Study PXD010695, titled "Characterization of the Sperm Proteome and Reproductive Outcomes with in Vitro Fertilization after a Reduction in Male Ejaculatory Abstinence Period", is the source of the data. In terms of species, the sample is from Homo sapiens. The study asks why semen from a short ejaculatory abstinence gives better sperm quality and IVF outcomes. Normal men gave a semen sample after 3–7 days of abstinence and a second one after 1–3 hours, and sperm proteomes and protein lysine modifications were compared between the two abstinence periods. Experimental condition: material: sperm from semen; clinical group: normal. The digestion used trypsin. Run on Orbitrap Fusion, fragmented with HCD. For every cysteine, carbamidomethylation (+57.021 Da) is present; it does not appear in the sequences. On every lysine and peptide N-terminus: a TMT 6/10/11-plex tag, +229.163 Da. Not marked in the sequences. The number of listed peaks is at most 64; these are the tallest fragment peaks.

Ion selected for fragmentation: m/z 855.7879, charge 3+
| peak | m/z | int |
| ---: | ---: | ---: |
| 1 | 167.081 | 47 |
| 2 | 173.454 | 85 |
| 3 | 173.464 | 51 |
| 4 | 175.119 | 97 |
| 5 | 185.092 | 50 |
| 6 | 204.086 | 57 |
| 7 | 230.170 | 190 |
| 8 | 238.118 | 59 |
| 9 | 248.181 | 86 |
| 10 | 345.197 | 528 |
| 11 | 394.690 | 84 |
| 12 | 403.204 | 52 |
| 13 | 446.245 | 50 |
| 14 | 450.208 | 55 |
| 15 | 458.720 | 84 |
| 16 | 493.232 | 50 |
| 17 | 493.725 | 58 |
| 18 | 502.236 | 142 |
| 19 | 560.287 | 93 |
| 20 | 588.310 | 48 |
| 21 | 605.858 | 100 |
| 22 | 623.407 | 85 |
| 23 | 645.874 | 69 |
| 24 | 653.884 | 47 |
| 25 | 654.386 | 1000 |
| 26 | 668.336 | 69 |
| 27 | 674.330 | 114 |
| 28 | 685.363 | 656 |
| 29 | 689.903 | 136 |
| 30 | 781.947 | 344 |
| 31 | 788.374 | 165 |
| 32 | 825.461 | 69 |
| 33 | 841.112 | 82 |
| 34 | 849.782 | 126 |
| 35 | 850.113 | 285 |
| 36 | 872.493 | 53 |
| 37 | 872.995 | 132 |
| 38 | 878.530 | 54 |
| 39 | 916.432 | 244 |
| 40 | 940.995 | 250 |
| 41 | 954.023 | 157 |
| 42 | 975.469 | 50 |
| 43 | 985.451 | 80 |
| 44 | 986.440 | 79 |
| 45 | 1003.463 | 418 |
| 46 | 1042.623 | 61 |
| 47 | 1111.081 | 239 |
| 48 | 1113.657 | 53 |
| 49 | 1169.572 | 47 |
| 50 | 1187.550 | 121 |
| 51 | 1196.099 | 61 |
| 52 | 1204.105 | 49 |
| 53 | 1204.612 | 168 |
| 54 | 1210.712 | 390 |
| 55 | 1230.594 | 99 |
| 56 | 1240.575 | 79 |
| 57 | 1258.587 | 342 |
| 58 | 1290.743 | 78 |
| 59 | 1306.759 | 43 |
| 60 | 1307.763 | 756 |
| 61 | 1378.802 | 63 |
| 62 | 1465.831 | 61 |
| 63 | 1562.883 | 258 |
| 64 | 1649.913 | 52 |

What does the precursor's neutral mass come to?
In daltons, 2564.342, from (m/z − 1.00728) × 3.

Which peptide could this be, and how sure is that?
- N(+0.98)TNNNQSPSAPPAKPPSTQR | 99%

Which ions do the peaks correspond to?
internal-SP-H2O at 167.081; y(1) at 175.119; internal-SP at 185.092; intact tag at 230.170; b(1) at 345.197; b(2) at 446.245; b(3) at 560.287; y(5) at 588.310; y(9)^2+ at 605.858; internal-PPAK at 623.407; y(10)-NH3^2+ at 645.874; y(10)^2+ at 654.386; y(6)-NH3 at 668.336; b(4) at 674.330; y(6) at 685.363; y(11)^2+ at 689.903; y(13)^2+ at 781.947; b(5) at 788.374; y(14)^2+ at 825.461; prec-H2O^3+ at 849.782; prec-NH3^3+ at 850.113; b(6) at 916.432; b(14)^2+ at 940.995; a(7) at 975.469; b(7)-H2O at 985.451; b(7)-NH3 at 986.440; b(7) at 1003.463; y(7) at 1042.623; y(19)^2+ at 1111.081; y(8) at 1113.657; b(9) at 1187.550; y(9) at 1210.712; a(10) at 1230.594; b(10)-H2O at 1240.575; b(10) at 1258.587; y(10)-NH3 at 1290.743; y(10) at 1307.763; y(11) at 1378.802; y(12) at 1465.831; y(13) at 1562.883; y(14) at 1649.913

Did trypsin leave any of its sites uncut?
No missed sites.